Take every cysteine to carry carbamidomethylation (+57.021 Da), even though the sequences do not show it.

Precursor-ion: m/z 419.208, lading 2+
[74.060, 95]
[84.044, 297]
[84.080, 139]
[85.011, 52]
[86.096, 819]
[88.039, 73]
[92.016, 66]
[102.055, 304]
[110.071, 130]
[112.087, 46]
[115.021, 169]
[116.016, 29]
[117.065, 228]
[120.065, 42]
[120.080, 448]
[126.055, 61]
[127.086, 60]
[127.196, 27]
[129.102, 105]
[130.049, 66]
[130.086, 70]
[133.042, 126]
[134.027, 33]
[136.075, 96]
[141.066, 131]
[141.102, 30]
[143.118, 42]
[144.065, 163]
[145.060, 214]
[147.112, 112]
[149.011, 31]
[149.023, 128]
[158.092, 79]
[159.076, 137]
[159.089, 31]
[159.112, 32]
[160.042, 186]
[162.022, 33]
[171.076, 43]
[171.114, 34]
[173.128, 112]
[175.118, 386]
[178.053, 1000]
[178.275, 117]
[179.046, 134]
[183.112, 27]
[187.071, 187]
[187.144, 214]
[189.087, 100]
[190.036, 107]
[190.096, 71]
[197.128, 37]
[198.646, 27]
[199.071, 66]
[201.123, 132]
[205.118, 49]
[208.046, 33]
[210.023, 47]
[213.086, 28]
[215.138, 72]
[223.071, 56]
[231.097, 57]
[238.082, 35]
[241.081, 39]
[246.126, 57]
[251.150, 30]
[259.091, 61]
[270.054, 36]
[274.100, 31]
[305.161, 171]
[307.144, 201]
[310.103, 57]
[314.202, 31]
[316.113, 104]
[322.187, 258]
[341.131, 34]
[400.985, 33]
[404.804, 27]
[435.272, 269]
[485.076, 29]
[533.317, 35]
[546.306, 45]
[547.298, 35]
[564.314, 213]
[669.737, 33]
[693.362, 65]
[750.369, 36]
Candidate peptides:
1. SGEEIFR	0.99
Mods: none
Theoretical neutral mass: 836.4028 Da
Share of listed intensity explained: 40%
Bonds covered: 6 of 6
Organism: Homo sapiens
Measured neutral mass: 836.401 Da
Specificity: one end was not made by the enzyme
Residues whose order the peaks leave open: none
What each peak is:
84.044 → imm. E-H2O
86.096 → imm. L/I
102.055 → imm. E
112.087 → imm. R-NH3
117.065 → a(2)
120.080 → imm. F
145.060 → b(2)
158.092 → y(1)-NH3
175.118 → y(1)
274.100 → b(3)
305.161 → y(2)-NH3
316.113 → internal GEE
322.187 → y(2)
435.272 → y(3)
546.306 → y(4)-H2O
547.298 → y(4)-NH3
564.314 → y(4)
693.362 → y(5)
750.369 → y(6)

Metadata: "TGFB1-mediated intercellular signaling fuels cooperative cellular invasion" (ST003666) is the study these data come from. Organism(s): Homo sapiens. The sample: material: conditioned medium; strain: follower subpopulation. enzyme=trypsin. MS instrument: Thermo Orbitrap Fusion Lumos Tribrid | fragmentation: HCD.